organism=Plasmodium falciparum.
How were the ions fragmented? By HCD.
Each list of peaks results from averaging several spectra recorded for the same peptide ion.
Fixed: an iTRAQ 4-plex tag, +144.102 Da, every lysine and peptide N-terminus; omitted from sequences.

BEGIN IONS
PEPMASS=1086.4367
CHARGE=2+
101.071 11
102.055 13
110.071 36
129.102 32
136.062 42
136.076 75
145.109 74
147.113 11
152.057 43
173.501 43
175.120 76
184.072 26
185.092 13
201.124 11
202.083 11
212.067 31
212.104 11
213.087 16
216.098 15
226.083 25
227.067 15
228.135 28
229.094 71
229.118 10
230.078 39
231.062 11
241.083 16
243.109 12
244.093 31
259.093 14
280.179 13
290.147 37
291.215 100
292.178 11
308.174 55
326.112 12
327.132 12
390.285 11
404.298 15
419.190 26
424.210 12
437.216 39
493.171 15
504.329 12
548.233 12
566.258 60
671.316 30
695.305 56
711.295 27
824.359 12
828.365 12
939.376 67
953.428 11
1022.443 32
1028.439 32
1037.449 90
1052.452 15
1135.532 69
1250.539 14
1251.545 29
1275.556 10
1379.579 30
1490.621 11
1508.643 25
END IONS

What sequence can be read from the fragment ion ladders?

The neutral mass is 2170.859 Da for the 2+ precursor at m/z 1086.4367.

With water plus a proton (19.018) as the starting point, the y ladder from the C-terminus reads:
y1 175.120: +156.102 = R
y2 290.147: +115.027 = D
y3 419.190: +129.043 = E
y4 548.233: +129.043 = E
y5 711.295: +163.062 = Y
y7 953.428: +242.133 = possibly E + L/I
End of the y ladder to MH+: 1218.44 = a gap, left open

The b ladder begins at 1.007 (a proton) and is read from the N-terminus:
b1 308.174: +307.167 = Y with the terminal +144.10
b2 437.216: +129.042 = E
b3 566.258: +129.042 = E
b4 695.305: +129.047 = E
b5 824.359: +129.054 = E
b6 939.376: +115.017 = D
b7 1052.452: +113.076 = L/I

The complement of y 953.428 lies 166.99 from b 1052.452: S(+79.97)

Putting the steps together: YEEEEDLS[Phospho]<gap 242.133>YEEDR. This is not a full sequence. L = Leu or Ile.

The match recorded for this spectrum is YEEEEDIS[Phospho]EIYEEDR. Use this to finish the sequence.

Gap 242.133 -> EI (242.127)
The whole peptide comes to 2170.859 Da, against 2170.859 measured.

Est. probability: 99%
Matched peaks: 102.055 = Imm-E; 136.076 = Imm-Y; 145.109 = whole tag; 175.120 = y1; 201.124 = int DI-CO; 229.118 = int DI; 241.083 = int EE-H2O; 259.093 = int EE; 280.179 = a1; 290.147 = y2; 308.174 = b1; 419.190 = y3; 437.216 = b2; 548.233 = y4; 566.258 = b3; 695.305 = b4; 711.295 = y5; 824.359 = b5; 939.376 = b6; 953.428 = y7; 1022.443 = y8-H3PO4; 1037.449 = precursor-H3PO4(2+); 1052.452 = b7; 1135.532 = y9-H3PO4; 1250.539 = b9-H3PO4; 1379.579 = y11-H3PO4; 1508.643 = y12-H3PO4